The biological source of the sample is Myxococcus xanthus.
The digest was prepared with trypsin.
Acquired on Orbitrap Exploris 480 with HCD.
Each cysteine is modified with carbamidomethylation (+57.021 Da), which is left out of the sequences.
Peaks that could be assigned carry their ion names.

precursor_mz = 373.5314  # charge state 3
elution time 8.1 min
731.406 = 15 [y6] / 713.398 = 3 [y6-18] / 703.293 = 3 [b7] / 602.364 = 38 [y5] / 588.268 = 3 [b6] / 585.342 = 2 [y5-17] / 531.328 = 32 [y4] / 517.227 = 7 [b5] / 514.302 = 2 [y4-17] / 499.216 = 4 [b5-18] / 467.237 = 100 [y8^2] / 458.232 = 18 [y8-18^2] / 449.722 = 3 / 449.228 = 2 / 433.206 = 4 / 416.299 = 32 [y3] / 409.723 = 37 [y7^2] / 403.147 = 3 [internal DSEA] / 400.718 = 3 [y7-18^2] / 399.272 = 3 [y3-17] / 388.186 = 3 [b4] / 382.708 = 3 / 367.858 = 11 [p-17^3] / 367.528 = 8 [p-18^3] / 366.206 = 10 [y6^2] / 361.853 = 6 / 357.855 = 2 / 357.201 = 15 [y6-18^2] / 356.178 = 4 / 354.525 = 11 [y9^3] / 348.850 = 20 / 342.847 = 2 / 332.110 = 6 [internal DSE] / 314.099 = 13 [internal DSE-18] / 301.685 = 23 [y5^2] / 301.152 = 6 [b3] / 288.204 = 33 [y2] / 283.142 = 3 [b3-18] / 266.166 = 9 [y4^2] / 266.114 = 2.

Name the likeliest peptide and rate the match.
GKDSEADKLR (prob. 99%)